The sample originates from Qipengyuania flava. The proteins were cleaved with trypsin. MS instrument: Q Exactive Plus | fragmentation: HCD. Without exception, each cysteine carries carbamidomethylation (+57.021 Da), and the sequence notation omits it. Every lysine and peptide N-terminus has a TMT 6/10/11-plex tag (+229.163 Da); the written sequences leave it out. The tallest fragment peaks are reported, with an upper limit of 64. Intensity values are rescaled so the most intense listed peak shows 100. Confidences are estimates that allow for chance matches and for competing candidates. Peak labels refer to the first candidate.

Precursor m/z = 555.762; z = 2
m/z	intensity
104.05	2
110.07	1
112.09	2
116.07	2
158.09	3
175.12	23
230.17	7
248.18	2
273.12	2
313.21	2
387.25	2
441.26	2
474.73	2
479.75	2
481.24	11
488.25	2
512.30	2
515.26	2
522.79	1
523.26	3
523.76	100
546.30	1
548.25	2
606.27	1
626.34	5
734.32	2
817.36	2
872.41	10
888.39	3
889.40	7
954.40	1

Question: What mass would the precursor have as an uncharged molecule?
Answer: M = (m/z − 1.00728) × 2 = 1109.509 Da.

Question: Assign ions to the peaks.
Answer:
523.76,prec-CH4SO^2
175.12,y1
872.41,b6-CH4SO
230.17,intact tag
626.34,b4-CH4SO
158.09,y1-NH3
734.32,y6
512.30,b3-CH4SO
104.05,M immonium
273.12,y2-NH3
441.26,b2-CH4SO
112.09,R-NH3 immonium
606.27,y5

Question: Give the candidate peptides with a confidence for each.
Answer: M(+15.99)QANMDR
Confidence in the match: firm, 98%
Alternative assignments: none found

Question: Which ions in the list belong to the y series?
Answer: y1, y5 and y6.

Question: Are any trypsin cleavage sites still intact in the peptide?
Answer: The peptide contains none.

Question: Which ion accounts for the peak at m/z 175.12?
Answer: Assignment for m/z 175.12: y1, i.e. the last residue (R), charge 1+.